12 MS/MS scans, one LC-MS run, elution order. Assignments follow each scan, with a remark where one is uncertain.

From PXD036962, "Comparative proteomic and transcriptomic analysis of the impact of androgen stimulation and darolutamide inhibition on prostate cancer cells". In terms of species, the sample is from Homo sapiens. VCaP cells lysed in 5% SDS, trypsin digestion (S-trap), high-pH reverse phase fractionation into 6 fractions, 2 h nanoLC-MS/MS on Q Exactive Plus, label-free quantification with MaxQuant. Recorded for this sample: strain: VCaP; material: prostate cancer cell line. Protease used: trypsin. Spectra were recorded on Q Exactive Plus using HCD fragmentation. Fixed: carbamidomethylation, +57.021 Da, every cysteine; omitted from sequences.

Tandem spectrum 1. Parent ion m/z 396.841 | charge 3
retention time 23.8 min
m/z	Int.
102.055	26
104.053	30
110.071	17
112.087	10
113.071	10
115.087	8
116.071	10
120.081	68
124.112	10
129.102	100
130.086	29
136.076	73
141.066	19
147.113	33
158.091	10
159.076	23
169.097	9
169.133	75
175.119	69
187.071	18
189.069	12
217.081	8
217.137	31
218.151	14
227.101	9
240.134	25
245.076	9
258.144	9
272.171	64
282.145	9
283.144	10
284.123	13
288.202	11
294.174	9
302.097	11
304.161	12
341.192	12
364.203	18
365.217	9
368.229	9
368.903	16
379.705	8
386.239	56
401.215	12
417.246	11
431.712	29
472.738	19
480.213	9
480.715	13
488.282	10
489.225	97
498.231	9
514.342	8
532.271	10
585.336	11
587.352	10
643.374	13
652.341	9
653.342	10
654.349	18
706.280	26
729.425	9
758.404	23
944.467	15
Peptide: unknown

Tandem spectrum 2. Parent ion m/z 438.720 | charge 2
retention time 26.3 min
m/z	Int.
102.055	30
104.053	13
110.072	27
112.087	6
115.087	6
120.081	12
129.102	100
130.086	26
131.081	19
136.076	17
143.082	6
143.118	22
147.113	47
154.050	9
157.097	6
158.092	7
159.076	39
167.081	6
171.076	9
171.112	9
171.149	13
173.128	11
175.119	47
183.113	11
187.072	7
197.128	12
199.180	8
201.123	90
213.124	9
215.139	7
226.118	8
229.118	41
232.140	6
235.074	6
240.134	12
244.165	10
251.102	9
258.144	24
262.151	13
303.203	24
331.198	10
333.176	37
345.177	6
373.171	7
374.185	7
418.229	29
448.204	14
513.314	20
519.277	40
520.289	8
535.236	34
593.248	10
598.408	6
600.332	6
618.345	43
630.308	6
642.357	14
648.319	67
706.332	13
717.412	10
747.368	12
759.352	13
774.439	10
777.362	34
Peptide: VASDEDLK
Estimated confidence: 0.70
Ions assigned: 147.113 -> y1; 777.362 -> y7; 171.112 -> b2; 258.144 -> b3; 373.171 -> b4; 129.102 -> y1-H2O; 130.086 -> y1-NH3; 759.352 -> y7-H2O; 240.134 -> b3-H2O; 143.118 -> a2; 345.177 -> a4; 102.055 -> imm(E)
Apparently also in the isolation window: TGVVTDGVK (2+, m/z 438.25): 159.076 -> b2; 303.203 -> y3; 418.229 -> y4; 519.277 -> y5; 618.345 -> y6; 630.308 -> b7; 717.412 -> y7; 774.439 -> y8

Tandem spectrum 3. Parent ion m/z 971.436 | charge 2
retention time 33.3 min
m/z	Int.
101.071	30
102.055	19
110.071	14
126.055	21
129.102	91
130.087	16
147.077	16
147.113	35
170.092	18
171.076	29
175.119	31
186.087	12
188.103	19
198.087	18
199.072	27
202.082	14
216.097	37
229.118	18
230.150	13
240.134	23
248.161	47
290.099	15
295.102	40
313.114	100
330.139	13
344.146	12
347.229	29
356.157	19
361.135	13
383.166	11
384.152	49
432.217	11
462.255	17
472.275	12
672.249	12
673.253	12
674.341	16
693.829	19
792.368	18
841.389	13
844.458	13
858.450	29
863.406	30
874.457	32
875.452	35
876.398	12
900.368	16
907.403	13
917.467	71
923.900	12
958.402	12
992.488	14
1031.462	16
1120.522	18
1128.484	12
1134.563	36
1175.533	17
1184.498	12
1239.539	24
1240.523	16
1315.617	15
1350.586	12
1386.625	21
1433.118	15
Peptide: no confident match

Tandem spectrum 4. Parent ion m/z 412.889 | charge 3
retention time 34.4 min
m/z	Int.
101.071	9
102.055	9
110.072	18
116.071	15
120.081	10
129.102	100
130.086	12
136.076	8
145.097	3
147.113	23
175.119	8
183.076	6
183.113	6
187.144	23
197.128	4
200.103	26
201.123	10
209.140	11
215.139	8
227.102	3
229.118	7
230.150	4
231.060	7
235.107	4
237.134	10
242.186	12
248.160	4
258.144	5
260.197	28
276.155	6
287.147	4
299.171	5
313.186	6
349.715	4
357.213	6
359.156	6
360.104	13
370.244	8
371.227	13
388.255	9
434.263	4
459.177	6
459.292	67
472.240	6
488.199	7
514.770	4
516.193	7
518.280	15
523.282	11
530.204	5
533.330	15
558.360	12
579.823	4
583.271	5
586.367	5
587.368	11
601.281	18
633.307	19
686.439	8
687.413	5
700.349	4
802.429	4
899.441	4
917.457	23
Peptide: LTQEEIKM[Oxidation]TK
Estimated confidence: 0.90
Elemental formula: C52H93N13O19S
Protein match: WD repeat-containing protein 87 (WDR87, Q6ZQQ6)
Protein positions: 2090-2099
Order taken from the database: L1-T2, Q3-E4, I6-M8
Ions assigned: 147.113 -> y1; 248.160 -> y2; 215.139 -> b2; 472.240 -> b4; 601.281 -> b5; 129.102 -> y1-H2O; 130.086 -> y1-NH3; 230.150 -> y2-H2O; 116.071 -> y2-NH3 2+; 459.292 -> y4-CH4SO; 197.128 -> b2-H2O; 583.271 -> b5-H2O; 187.144 -> a2; 101.071 -> imm(Q); 102.055 -> imm(E)

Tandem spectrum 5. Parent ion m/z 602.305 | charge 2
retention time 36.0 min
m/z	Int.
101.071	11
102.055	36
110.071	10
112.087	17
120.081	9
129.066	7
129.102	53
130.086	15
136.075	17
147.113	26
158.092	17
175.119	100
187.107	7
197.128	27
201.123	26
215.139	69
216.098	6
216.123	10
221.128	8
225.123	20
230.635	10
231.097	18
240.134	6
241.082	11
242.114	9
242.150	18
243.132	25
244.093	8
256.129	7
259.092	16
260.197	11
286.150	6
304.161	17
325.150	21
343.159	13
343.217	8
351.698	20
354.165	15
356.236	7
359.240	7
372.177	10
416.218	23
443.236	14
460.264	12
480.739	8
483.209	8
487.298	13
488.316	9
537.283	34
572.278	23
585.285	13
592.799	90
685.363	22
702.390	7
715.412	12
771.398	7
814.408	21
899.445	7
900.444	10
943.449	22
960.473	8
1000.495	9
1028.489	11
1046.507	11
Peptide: unknown

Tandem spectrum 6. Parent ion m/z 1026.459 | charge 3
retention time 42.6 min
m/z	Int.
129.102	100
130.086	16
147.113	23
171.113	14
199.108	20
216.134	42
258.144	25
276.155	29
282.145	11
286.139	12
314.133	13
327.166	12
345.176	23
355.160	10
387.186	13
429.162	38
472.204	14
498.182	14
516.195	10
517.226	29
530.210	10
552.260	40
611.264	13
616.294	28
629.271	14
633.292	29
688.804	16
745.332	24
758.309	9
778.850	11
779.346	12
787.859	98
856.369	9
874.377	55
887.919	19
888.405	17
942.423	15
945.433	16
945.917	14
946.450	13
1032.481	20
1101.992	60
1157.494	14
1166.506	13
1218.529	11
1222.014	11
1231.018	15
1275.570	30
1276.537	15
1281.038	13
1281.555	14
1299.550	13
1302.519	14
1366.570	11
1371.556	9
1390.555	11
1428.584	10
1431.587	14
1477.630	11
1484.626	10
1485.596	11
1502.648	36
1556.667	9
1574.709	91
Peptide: no confident match

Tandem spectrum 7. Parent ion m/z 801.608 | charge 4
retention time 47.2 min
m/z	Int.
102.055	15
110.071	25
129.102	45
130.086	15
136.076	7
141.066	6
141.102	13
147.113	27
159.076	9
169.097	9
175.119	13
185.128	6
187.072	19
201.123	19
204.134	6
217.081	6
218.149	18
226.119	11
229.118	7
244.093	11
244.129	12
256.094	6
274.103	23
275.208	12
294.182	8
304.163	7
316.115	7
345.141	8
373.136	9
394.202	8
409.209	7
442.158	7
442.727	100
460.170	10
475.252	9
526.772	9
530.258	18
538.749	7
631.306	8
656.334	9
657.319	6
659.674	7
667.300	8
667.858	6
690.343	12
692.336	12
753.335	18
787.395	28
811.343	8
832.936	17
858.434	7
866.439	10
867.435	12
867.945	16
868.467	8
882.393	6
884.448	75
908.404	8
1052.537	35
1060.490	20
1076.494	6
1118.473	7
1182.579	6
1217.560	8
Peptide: unassigned

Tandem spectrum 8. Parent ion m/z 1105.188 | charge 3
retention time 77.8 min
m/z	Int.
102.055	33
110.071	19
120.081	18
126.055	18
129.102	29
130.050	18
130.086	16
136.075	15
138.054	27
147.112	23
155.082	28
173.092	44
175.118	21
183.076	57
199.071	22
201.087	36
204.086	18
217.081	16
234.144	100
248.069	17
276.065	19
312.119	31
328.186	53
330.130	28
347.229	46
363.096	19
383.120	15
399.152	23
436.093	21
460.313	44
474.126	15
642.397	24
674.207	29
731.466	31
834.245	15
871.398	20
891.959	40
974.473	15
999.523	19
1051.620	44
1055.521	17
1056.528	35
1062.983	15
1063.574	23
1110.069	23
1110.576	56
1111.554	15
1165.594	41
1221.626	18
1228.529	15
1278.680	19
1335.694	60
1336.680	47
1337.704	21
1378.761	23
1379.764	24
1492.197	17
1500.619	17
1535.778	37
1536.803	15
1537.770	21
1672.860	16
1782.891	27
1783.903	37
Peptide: no peptide assigned

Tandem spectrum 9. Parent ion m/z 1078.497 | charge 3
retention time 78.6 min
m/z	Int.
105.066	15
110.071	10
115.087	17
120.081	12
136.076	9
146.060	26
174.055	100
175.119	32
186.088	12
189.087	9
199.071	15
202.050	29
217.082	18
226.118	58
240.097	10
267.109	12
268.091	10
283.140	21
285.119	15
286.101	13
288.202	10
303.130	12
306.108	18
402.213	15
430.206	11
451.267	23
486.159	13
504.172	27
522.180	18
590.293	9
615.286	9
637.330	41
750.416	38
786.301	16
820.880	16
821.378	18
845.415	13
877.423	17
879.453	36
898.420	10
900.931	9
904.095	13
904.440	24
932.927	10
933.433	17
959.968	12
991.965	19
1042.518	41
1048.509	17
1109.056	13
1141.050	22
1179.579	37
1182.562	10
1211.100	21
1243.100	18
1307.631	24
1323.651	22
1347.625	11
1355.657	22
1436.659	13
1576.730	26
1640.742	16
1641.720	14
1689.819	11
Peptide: unidentified

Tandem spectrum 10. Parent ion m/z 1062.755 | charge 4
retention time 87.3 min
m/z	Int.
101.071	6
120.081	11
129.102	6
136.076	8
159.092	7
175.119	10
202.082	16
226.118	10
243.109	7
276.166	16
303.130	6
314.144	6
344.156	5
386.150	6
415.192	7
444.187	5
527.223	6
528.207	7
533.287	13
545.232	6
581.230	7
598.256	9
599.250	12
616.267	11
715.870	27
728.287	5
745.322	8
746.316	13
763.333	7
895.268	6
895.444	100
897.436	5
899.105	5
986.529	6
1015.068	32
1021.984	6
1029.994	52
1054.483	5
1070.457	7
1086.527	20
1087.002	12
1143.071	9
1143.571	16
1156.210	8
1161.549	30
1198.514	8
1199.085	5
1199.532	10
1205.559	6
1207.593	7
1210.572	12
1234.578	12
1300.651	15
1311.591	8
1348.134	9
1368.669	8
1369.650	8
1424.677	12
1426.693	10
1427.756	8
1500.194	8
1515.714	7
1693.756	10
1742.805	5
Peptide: unknown

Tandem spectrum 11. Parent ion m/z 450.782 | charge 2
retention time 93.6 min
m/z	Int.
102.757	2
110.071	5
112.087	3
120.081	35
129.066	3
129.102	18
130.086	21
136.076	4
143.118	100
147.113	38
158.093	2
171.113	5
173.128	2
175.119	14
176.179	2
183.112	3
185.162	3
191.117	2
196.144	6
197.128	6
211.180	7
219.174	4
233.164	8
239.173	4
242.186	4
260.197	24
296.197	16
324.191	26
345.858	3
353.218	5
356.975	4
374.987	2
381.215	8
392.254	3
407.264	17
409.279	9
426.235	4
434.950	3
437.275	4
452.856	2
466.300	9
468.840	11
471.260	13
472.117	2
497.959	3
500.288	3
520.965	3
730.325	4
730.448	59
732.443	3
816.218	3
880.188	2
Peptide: no confident match

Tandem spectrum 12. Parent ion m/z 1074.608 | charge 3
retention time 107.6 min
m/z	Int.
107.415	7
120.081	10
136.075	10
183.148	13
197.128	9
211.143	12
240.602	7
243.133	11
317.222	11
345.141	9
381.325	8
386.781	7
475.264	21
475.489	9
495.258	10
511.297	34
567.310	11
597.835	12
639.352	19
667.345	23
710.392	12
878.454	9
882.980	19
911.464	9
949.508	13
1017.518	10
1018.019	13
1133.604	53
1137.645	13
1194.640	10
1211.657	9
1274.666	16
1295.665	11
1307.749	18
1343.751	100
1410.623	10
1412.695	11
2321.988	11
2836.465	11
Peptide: none found